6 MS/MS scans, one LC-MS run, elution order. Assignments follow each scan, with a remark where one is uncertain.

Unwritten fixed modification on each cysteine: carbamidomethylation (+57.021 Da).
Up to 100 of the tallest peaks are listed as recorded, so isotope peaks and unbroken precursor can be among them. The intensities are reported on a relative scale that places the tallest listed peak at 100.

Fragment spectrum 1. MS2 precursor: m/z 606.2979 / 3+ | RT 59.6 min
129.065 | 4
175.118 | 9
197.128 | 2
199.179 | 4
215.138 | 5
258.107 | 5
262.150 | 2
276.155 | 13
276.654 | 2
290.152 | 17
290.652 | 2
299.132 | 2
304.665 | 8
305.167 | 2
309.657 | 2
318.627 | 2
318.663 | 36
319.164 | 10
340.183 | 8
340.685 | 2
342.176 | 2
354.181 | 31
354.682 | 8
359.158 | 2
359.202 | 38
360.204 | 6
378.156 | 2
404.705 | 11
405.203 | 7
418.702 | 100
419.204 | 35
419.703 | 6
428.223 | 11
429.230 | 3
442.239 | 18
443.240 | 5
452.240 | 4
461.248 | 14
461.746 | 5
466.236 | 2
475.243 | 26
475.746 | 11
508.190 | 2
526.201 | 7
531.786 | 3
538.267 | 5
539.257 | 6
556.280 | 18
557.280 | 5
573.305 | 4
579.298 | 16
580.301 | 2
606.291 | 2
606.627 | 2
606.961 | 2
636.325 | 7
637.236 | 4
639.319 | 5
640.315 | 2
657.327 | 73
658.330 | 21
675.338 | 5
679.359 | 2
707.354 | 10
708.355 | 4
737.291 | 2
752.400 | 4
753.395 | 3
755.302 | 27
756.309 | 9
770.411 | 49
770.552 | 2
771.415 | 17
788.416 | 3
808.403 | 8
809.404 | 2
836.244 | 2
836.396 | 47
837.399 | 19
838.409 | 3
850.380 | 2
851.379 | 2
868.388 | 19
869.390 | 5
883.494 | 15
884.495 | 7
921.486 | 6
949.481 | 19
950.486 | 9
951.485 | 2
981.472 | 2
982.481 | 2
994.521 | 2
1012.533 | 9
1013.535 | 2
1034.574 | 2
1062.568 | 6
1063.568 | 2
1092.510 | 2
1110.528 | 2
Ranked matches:
- ARVDHGAEIITQS[+79.9663]PSR - confident
Monoisotopic mass: 1815.8629 Da | Intensity explained: 87% | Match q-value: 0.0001 | Measured neutral mass: 1815.872 Da | Order not shown by the fragments: A1-D4, T11-Q12
Labelled peaks: internal GA at 129.065, y1 at 175.118, internal IT-18 at 197.128, internal IT at 215.138, internal GAE at 258.107, y2 at 262.150, b5(2+) at 290.152, b5(2+)+i at 290.652, b6-18(2+) at 309.657, y5-18(2+) at 318.627, b6(2+) at 318.663, b6(2+)+i at 319.164, y3-17 at 342.176, b7(2+) at 354.181, b7(2+)+i at 354.682, y3 at 359.202, y3+i at 360.204, y6(2+) at 378.156, b8(2+) at 418.702, b8(2+)+i at 419.204, b8(2+)+2i at 419.703, y4-98 at 428.223, y4-98+i at 429.230, b4 at 442.239, b4+i at 443.240, b9-18(2+) at 466.236, b9(2+) at 475.243, b9(2+)+i at 475.746, y4-18 at 508.190, y4 at 526.201, b10(2+) at 531.786, y5-98 at 556.280, y5-98+i at 557.280, b11-18(2+) at 573.305, b5 at 579.298, b5+i at 580.301, prec(3+) at 606.291, prec(3+)+i at 606.627, prec(3+)+2i at 606.961, y5-17 at 637.236, y6-98 at 657.327, y6-98+i at 658.330, a7 at 679.359, b7 at 707.354, b7+i at 708.355, y6-18 at 737.291, y6 at 755.302, y6+i at 756.309, y7-98 at 770.411, y7-98+i at 771.415, a8 at 808.403, a8+i at 809.404, b8 at 836.396, b8+i at 837.399, b8+2i at 838.409, y7-18 at 850.380, y7-18+i at 851.379, y7 at 868.388, y7+i at 869.390, y8-98 at 883.494, y8-98+i at 884.495, a9 at 921.486, b9 at 949.481, b9+i at 950.486, b9+2i at 951.485, y8 at 981.472, y8+i at 982.481, y9-98 at 1012.533, y9-98+i at 1013.535, a10 at 1034.574, b10 at 1062.568, b10+i at 1063.568, y9-18 at 1092.510

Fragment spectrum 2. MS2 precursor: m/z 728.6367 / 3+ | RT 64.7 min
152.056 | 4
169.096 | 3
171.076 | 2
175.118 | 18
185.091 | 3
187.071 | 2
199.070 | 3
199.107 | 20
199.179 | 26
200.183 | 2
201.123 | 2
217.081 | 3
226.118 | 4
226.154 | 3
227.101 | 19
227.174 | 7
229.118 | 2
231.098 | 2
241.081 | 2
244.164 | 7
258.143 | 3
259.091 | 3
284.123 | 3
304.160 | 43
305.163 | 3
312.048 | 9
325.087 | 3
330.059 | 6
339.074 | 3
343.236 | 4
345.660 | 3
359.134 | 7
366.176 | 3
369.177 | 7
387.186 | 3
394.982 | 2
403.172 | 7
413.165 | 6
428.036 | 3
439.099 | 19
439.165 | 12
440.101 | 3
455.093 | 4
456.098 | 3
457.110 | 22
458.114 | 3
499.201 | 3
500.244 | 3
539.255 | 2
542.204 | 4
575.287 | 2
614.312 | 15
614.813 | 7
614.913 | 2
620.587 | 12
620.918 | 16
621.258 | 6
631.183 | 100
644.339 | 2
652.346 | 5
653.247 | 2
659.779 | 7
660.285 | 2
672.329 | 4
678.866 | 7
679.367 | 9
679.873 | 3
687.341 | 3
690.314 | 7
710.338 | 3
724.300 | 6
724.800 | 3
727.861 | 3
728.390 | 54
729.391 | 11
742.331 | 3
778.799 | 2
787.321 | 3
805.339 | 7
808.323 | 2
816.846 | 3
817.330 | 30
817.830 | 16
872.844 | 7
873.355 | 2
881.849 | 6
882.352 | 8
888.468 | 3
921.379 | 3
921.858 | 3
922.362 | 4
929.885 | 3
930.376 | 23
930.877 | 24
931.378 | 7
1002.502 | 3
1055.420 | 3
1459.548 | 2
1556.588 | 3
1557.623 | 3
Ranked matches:
- LLPEGEETVES[+79.9663]DDDRDER - possible
- LLPEGEET[+79.9663]VESDDDRDER - possible
The doubt is over which residue is modified.
Measured neutral mass: 2182.888 Da
Labelled peaks (top candidate): y1 at 175.118, a2 at 199.179, a2+i at 200.183, b2 at 227.174, internal PEG at 284.123, y2 at 304.160, y2+i at 305.163, y5(2+) at 345.660, y6(2+) at 403.172, internal PEGE at 413.165, internal PEGEE at 542.204, y4 at 575.287, y16(3+) at 653.247, y11-98(2+) at 659.779, y11-98(2+)+i at 660.285, y5 at 690.314, y12-98(2+) at 724.300, y12-98(2+)+i at 724.800, y6 at 805.339, y14-98(2+) at 817.330, y14-98(2+)+i at 817.830, y15-98(2+) at 881.849, y15-98(2+)+i at 882.352, y16-98(2+) at 930.376, y16-98(2+)+i at 930.877, y16-98(2+)+2i at 931.378

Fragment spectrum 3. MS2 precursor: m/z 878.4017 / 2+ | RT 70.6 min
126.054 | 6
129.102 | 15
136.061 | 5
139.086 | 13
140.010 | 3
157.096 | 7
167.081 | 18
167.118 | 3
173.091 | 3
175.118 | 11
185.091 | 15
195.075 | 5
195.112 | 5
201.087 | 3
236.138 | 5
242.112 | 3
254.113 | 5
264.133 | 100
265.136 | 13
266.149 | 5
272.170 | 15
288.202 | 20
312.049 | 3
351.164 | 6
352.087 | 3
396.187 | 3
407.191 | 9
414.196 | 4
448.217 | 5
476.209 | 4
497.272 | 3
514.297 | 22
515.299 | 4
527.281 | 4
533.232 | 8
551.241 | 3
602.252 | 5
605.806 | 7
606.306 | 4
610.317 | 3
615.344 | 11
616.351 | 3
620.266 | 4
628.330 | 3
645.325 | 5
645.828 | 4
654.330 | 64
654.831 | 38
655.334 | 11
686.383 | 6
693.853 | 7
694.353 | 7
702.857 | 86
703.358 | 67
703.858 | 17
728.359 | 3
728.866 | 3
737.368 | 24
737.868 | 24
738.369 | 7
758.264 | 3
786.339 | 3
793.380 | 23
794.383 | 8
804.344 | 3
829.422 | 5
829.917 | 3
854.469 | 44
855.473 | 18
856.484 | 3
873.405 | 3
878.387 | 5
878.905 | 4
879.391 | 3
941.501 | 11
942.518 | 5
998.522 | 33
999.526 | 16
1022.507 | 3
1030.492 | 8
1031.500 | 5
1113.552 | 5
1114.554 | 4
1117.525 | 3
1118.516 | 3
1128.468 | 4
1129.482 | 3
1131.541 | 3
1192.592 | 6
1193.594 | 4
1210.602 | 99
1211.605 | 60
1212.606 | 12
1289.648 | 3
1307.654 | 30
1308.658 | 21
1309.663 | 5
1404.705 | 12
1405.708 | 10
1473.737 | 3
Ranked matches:
- SPS[+79.9663]PPPDGSPAATPEIR - probable
Monoisotopic mass: 1754.7876 Da | Intensity explained: 74% | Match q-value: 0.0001 | Measured neutral mass: 1754.789 Da | Order not shown by the fragments: S1-P2, P10-A11, P14-E15
Labelled peaks: a2 at 157.096, b2-18 at 167.081, internal PP-28 at 167.118, internal AT at 173.091, y1 at 175.118, b2 at 185.091, internal PP at 195.112, internal GSP at 242.112, b3-98 at 254.113, y2 at 288.202, b4-98 at 351.164, b3 at 352.087, internal PPPD at 407.191, b5-98 at 448.217, y4-17 at 497.272, y4 at 514.297, y4+i at 515.299, internal PPPDGS at 551.241, y12(2+) at 605.806, y12(2+)+i at 606.306, y5 at 615.344, y5+i at 616.351, y13-18(2+) at 645.325, y13-18(2+)+i at 645.828, y13(2+) at 654.330, y13(2+)+i at 654.831, y13(2+)+2i at 655.334, y6 at 686.383, y14-18(2+) at 693.853, y14-18(2+)+i at 694.353, y14(2+) at 702.857, y14(2+)+i at 703.358, y14(2+)+2i at 703.858, y15-98(2+) at 737.368, y15-98(2+)+i at 737.868, y15-98(2+)+2i at 738.369, b9-98 at 804.344, y8 at 854.469, y8+i at 855.473, y9 at 941.501, y10 at 998.522, y10+i at 999.526, y11 at 1113.552, y11+i at 1114.554, y12-18 at 1192.592, y12-18+i at 1193.594, y12 at 1210.602, y12+i at 1211.605, y12+2i at 1212.606, y13-18 at 1289.648, y13 at 1307.654, y13+i at 1308.658, y13+2i at 1309.663, y14 at 1404.705, y14+i at 1405.708, y15-98 at 1473.737

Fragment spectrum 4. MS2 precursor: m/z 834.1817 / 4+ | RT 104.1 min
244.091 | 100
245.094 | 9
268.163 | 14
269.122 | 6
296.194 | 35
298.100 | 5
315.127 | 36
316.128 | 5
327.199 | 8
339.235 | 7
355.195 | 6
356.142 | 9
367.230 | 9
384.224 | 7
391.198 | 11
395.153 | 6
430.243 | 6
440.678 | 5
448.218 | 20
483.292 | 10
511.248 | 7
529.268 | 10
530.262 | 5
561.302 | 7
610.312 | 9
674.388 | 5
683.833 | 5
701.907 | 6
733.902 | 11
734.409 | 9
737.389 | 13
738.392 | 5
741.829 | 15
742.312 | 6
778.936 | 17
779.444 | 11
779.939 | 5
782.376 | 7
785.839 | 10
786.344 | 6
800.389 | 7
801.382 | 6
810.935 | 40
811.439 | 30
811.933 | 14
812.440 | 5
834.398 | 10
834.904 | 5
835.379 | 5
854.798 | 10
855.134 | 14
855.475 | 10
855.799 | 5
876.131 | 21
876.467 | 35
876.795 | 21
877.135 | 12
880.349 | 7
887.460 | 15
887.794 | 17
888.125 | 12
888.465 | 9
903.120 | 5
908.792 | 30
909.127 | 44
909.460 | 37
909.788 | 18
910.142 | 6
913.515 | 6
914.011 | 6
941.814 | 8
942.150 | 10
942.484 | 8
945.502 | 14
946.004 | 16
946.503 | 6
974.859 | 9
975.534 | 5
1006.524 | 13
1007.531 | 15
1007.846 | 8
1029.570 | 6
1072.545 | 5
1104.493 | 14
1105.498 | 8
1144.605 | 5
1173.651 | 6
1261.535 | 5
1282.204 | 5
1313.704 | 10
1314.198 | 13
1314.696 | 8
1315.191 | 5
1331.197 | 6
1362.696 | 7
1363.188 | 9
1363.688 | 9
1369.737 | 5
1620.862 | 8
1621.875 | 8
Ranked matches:
- DQAPVVPGSLKGQS[+79.9663]PTAPGPPKDQGAVLLGPM[+15.9949]K - confident
Monoisotopic mass: 3332.6840 Da | Intensity explained: 60% | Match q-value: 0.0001 | Measured neutral mass: 3332.698 Da | Order not shown by the fragments: D1-Q2, P4-V5, P7-S14, P15-A17, P18-G19, P21-K22, Q24-V27, P31-K33
Labelled peaks: b2 at 244.091, internal PM[+15.9949] at 245.094, internal APV at 268.163, internal PVV at 296.194, b3-17 at 298.100, b3 at 315.127, b3+i at 316.128, y3-64 at 327.199, internal PGSL at 355.195, internal APVV at 367.230, y3 at 391.198, b4-17 at 395.153, y4 at 448.218, b5 at 511.248, y5 at 561.302, b6 at 610.312, y6 at 674.388, y14(2+) at 733.902, y14(2+)+i at 734.409, y16-64(2+) at 778.936, y16-64(2+)+i at 779.444, y16-64(2+)+2i at 779.939, y16(2+) at 810.935, y16(2+)+i at 811.439, y16(2+)+2i at 811.933, y16(2+)+3i at 812.440, y27(3+) at 908.792, y27(3+)+i at 909.127, y27(3+)+2i at 909.460, y27(3+)+3i at 909.788, y28(3+) at 941.814, y28(3+)+i at 942.150, y28(3+)+2i at 942.484, y19(2+) at 945.502, y19(2+)+i at 946.004, y19(2+)+2i at 946.503, y10 at 1029.570, y22-98(2+) at 1072.545, y11 at 1144.605, y27-98(2+) at 1313.704, y27-98(2+)+i at 1314.198, y27-98(2+)+2i at 1314.696, y27-98(2+)+3i at 1315.191, y27(2+) at 1362.696, y27(2+)+i at 1363.188, y27(2+)+2i at 1363.688, y13 at 1369.737, y16 at 1620.862, y16+i at 1621.875

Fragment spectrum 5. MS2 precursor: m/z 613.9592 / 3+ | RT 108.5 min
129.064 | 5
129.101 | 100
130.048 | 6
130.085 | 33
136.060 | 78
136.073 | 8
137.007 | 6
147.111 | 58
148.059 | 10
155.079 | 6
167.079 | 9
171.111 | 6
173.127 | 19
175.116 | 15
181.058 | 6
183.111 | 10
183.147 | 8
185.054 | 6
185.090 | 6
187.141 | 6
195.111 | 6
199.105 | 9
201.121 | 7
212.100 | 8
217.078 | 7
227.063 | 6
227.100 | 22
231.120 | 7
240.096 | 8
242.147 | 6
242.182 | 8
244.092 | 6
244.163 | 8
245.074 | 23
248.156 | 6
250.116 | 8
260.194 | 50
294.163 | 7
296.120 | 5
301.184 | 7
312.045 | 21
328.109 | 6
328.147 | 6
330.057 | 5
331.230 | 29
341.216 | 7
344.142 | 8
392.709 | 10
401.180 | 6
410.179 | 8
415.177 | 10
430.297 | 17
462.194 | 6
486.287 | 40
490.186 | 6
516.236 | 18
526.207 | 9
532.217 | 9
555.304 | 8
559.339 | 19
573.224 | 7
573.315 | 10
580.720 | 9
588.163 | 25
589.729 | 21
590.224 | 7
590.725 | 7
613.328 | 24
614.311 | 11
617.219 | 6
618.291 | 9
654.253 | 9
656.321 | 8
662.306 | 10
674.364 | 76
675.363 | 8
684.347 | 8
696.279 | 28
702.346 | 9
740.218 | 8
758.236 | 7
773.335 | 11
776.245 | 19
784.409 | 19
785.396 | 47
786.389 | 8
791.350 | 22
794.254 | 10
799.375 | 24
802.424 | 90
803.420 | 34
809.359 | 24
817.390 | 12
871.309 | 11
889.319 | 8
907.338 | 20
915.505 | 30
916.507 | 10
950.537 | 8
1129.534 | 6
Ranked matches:
- ETS[+79.9663]PETSLIQDEVALK - likely
- ET[+79.9663]SPETSLIQDEVALK - unlikely
- ETSPET[+79.9663]SLIQDEVALK - unlikely
- ETSPETS[+79.9663]LIQDEVALK - unlikely
The doubt is over which residue is modified.
Measured neutral mass: 1838.856 Da
Labelled peaks (top candidate): y1-18 at 129.101, y1-17 at 130.085, y1 at 147.111, y2-18 at 242.182, y2 at 260.194, internal PET at 328.147, y3 at 331.230, internal DEV at 344.142, y7-18(2+) at 392.709, internal PETS at 415.177, y4 at 430.297, b5-98 at 526.207, y5 at 559.339, y6 at 674.364, y6+i at 675.363, y7-18 at 784.409, y7-17 at 785.396, b7-18 at 794.254, y7 at 802.424, y7+i at 803.420, b8-18 at 907.338, y8 at 915.505, y8+i at 916.507

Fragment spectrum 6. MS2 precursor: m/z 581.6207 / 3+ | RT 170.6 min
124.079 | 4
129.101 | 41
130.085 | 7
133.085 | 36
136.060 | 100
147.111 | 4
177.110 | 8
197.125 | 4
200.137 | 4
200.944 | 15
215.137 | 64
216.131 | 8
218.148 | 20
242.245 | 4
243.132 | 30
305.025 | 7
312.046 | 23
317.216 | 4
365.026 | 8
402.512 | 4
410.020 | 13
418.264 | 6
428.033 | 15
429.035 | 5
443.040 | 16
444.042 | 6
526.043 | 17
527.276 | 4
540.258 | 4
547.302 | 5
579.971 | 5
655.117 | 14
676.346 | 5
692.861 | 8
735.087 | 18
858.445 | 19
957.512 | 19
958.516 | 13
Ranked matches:
- LEETSKVS[+79.9663]IEETVAK - confident
Monoisotopic mass: 1741.8387 Da | Intensity explained: 41% | Measured neutral mass: 1741.840 Da | Order not shown by the fragments: L1-E2, E3-I9
Labelled peaks: y1-18 at 129.101, y1-17 at 130.085, y1 at 147.111, y2-18 at 200.137, a2 at 215.137, y2 at 218.148, b2 at 243.132, y3 at 317.216, y4 at 418.264, y5 at 547.302, y6 at 676.346, y8-98 at 858.445, y9-98 at 957.512, y9-98+i at 958.516

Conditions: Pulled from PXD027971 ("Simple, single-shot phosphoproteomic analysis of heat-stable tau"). Organisms in this study: Macaca mulatta and Rattus norvegicus. Protein digestion was performed with trypsin. Instrument of acquisition: Q Exactive.